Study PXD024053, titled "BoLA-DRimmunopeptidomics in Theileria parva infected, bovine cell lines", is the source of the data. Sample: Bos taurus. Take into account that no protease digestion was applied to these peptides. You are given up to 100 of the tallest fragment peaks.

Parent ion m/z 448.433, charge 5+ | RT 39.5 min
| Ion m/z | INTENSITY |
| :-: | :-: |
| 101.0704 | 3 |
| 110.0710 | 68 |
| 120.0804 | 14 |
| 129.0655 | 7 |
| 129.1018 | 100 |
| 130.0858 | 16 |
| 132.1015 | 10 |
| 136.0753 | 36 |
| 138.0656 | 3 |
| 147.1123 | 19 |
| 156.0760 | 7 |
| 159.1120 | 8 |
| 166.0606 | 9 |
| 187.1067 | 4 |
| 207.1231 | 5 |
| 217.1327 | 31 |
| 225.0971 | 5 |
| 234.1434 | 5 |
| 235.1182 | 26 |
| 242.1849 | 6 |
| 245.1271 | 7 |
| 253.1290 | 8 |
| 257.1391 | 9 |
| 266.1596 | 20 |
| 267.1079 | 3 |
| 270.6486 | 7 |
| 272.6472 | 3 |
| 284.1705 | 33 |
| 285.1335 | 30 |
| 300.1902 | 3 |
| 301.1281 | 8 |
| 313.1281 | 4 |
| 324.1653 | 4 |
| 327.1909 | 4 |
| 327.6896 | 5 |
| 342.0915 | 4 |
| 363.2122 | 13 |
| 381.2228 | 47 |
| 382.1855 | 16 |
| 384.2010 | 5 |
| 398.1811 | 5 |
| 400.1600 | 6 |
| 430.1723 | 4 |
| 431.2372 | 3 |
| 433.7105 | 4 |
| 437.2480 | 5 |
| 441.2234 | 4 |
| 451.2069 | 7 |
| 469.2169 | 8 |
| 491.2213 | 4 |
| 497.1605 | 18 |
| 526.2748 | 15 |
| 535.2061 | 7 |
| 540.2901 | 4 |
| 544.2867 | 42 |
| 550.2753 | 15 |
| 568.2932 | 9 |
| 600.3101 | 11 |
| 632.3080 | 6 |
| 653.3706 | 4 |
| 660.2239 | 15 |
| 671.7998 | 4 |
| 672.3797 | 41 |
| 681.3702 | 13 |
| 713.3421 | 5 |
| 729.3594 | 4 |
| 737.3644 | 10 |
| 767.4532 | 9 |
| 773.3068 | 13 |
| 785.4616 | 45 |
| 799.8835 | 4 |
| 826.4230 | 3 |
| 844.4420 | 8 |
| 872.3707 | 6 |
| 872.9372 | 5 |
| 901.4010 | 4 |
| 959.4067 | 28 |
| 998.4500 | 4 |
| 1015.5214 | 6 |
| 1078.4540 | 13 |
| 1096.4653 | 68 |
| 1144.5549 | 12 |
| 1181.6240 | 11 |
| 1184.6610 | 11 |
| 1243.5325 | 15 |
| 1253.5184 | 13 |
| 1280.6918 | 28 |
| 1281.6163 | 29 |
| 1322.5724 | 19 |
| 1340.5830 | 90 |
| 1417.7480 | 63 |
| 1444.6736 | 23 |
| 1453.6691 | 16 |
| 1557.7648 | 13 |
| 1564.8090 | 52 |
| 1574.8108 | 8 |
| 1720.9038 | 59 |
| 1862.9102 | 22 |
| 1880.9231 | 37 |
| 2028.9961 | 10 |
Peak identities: imm. H at 110.0710; imm. F at 120.0804; y1-H2O at 129.1018; y1-NH3 at 130.0858; imm. Y at 136.0753; y1 at 147.1123; y2-H2O at 266.1596; y4++ at 272.6472; y2 at 284.1705; int SVI at 300.1902; int HSV at 324.1653; y3-H2O at 363.2122; y3 at 381.2228; int PFH at 382.1855; int YPH at 398.1811; int YHE at 430.1723; int HSVI at 437.2480; int PFHS at 469.2169; int HEDD at 497.1605; y4-H2O at 526.2748; y4 at 544.2867; y10-H2O++ at 632.3080; a6 at 653.3706; y5 at 672.3797; b6 at 681.3702; y6 at 785.4616; y8 at 1015.5214; y9 at 1144.5549; y10 at 1281.6163; y11 at 1444.6736; b12 at 1453.6691; y12 at 1557.7648; y15-H2O at 1862.9102; y15 at 1880.9231
Candidate: LPFHSVIYHEDDIKYPHK, high
Modifications: none; Chemical formula: C106H152N26O28; Calculated mass: 2237.1269 Da; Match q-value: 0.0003; Protein: Disintegrin and metalloproteinase domain-containing protein 10 (ADAM10, Q10741); Taxon: Bos taurus; Order taken from the database: L1-F3, H4-V6